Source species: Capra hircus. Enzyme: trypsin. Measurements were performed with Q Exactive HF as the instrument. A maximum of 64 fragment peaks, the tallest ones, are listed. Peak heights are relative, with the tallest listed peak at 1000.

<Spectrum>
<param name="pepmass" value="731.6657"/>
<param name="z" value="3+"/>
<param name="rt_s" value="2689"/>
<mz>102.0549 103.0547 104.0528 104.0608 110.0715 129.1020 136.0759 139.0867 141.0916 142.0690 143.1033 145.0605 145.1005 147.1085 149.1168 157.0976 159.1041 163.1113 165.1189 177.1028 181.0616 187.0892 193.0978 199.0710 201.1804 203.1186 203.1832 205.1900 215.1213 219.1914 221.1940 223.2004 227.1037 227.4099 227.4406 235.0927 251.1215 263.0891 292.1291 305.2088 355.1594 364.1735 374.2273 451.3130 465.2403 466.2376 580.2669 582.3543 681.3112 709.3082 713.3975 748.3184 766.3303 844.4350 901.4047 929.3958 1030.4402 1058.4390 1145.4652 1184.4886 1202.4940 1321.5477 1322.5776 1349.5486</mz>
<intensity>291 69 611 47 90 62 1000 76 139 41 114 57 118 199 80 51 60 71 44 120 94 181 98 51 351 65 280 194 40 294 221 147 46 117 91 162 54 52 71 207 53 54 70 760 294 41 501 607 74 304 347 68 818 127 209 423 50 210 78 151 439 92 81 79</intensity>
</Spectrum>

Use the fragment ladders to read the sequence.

The precursor at m/z 731.6657, charge 3+, has a neutral mass of 2191.975 Da.

y series, C-terminal end first, starting from the mass of water plus a proton (19.018):
y1 451.3130: +432.2952 = K(+304.21)
y2 582.3543: +131.0413 = M
y3 713.3975: +131.0432 = M
y4 844.4350: +131.0375 = M
Last y ion to MH+: 1348.55 = a gap of unknown composition

b ladder as read from the N-terminus, with a proton (1.007) as the base:
b1 465.2403: +464.2330 = C(+57.02) with the terminal +304.21
b2 580.2669: +115.0266 = D
b3 709.3082: +129.0413 = E
b4 766.3303: +57.0221 = G
b5 929.3958: +163.0655 = Y
b6 1058.4390: +129.0432 = E
b7 1145.4652: +87.0262 = S
b8 1202.4940: +57.0288 = G
b9 1349.5486: +147.0546 = F

The matched sequence, [+304.2054]-C[+57.0215]DEGYESGFMMMK[+304.2054], has a theoretical mass of 2191.987 Da.

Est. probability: 99%
Identified fragments: y1 at 451.31; y2 at 582.35; y3 at 713.40; y4 at 844.44; b1 at 465.24; b2 at 580.27; b3 at 709.31; b4 at 766.33; b5 at 929.40; b6 at 1058.44; b7 at 1145.47; b8 at 1202.49; b9 at 1349.55; b4-H2O at 748.32; b8-H2O at 1184.49; a3 at 681.31; a6 at 1030.44; int SG at 145.06; int MM-CO at 235.09; int MM at 263.09; int SGF at 292.13; imm. E at 102.05; imm. M at 104.05; imm. Y at 136.08; whole tag at 305.21